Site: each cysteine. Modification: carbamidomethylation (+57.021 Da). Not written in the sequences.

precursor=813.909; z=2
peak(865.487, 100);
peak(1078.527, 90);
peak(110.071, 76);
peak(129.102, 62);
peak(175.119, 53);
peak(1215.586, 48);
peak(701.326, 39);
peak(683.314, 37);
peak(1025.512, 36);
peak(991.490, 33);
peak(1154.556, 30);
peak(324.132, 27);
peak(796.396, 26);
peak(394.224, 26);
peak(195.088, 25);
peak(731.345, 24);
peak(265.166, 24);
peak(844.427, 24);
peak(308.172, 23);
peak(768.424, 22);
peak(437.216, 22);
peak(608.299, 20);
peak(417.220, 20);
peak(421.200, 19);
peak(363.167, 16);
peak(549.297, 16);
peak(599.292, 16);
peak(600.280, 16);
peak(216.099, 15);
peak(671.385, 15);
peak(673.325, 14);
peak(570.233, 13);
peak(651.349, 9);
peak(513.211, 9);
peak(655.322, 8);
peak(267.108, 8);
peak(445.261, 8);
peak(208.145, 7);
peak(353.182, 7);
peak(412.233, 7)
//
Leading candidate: KPWHSFINAENQR (confident)
Mods: none
Formula: C73H107N23O20
Intensity explained: 49%
Bond coverage: 8 of 12
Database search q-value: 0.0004
From protein: Casein kinase II subunit alpha (cka, Q8TG13)
Protein positions: 272-284
Organism: Neurospora crassa
Order not fixed by the main ion series: K1-P2, N8-E10, N11-Q12
Annotated peaks:
mz,ion
110.071,immonium H
175.119,y1
208.145,b2-H2O
394.224,b3-H2O
412.233,b3
417.220,y3
421.200,internal-PWH
549.297,b4
599.292,y5-H2O
600.280,y5-NH3
608.299,y10 2+
701.326,y11 2+
731.345,y6
844.427,y7
991.490,y8
1078.527,y9
1215.586,y10

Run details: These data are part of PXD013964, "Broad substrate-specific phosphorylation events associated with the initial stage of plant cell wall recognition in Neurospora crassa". The sample was sourced from Neurospora crassa. Protein cleavage by trypsin. Source instrument: Q Exactive.